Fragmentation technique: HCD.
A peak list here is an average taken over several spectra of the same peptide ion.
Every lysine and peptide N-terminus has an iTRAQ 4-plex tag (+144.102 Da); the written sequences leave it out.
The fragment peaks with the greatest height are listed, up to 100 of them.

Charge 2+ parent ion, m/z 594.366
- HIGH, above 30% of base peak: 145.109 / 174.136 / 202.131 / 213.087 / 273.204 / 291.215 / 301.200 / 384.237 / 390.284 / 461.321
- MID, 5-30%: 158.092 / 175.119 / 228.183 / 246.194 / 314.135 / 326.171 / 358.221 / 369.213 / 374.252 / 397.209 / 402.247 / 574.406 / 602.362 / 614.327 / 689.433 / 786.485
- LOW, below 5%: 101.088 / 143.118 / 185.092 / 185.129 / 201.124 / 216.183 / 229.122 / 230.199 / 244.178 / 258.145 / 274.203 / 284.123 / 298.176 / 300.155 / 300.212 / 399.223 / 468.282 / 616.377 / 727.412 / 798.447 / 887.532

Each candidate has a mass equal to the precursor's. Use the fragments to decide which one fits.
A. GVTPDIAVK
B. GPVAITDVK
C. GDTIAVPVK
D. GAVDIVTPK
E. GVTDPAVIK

A, namely GVTPDIAVK. Looking at matched b and y ions, we get 13 for A, 4 for B, 4 for C, 2 for D and 8 for E.

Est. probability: 99%
Labelled peaks: 291.215 is y1; 202.131 is b1; 273.204 is a2; 301.200 is b2; 390.284 is y2; 145.109 is whole tag; 384.237 is b3-H2O; 461.321 is y3; 174.136 is a1; 213.087 is int. PD; 614.327 is b5; 574.406 is y4; 326.171 is int. PDI; 402.247 is b3; 786.485 is y6; 397.209 is int. PDIA; 374.252 is a3; 314.135 is int. TPD; 689.433 is y5; 727.412 is b6; 274.203 is a2 M+1; 201.124 is int. VT; 185.092 is int. PD-CO; 798.447 is b7; 298.176 is int. VTP; 229.122 is int. DI; 300.155 is int. DIA; 399.223 is int. DIAV; 185.129 is int. IA; 887.532 is y7